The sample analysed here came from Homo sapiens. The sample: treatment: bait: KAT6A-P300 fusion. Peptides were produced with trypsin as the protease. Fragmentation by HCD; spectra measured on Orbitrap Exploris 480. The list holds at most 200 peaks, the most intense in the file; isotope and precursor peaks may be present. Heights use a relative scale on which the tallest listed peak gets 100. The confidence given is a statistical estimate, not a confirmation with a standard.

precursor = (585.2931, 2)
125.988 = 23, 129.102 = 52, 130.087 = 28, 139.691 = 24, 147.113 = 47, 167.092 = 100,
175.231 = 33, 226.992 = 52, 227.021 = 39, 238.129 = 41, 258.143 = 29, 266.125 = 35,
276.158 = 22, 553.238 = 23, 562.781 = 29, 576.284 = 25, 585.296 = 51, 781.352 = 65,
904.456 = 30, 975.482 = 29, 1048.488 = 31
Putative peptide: [Carbamidomethyl]-HAGTEVELEK, 65% or H[Carbamidomethyl]AGTEVELEK, 25%
The doubt is over which residue is modified.
Ion assignments, taking the likeliest candidate:
147.113	y_1
276.158	y_2
904.456	y_8
975.482	y_9
266.125	b_2
553.238	b_5
781.352	b_7
129.102	y_1-H2O
130.087	y_1-NH3
258.143	y_2-H2O
167.092	a_1
238.129	a_2
576.284	p-H2O++
585.296	p++